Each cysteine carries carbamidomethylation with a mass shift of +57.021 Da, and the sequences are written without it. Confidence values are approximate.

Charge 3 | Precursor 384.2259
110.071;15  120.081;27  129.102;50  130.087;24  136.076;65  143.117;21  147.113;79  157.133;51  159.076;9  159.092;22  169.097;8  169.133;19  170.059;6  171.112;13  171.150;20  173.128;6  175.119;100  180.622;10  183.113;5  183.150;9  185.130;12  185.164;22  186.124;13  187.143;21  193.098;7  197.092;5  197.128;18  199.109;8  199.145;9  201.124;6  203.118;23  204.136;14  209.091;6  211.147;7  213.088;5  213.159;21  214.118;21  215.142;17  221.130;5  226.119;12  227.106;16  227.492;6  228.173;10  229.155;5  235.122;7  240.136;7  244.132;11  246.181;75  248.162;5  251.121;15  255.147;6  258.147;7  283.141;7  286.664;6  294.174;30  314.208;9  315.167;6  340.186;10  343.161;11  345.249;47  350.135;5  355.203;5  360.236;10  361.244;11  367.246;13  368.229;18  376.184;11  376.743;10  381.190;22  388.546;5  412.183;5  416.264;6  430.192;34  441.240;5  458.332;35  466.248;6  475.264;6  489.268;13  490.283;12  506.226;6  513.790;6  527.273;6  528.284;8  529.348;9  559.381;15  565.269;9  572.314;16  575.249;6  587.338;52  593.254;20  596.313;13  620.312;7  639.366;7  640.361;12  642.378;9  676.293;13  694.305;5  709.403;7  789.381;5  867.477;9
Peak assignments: {"y3 +PHQ": 381.190, "y4^2+ +K": 255.147, "y5 +S": 596.313, "y6 +L": 709.403, "y6^2+": 355.203, "y8 +SA": 867.477, "b2 +LG": 171.112, "b7": 642.378, "b8-H2O^2+": 376.743, "a2": 143.117, "imm(H)": 110.071}
Assignment: LGISALSKPHQ
Confidence: 90%
Calculated monoisotopic mass: 1149.6506 Da
Error: +4.6 ppm
Share of listed intensity explained: 8%
Backbone bonds with an ion: 6 of 10
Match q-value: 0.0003
From protein: Transmembrane protein 14C (TMEM14C, Q3ZCI1)
Protein positions: 104-114
Organism: Bos taurus
Order not fixed by the main ion series: L1-G2, S4-A5, P9-Q11

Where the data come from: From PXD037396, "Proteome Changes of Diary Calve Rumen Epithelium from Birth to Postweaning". The sample material stems from Bos taurus. Sample details: strain: Holstein; material: rumen epithelium. Digested with trypsin. Fragment spectra were generated by HCD and measured on Q Exactive HF.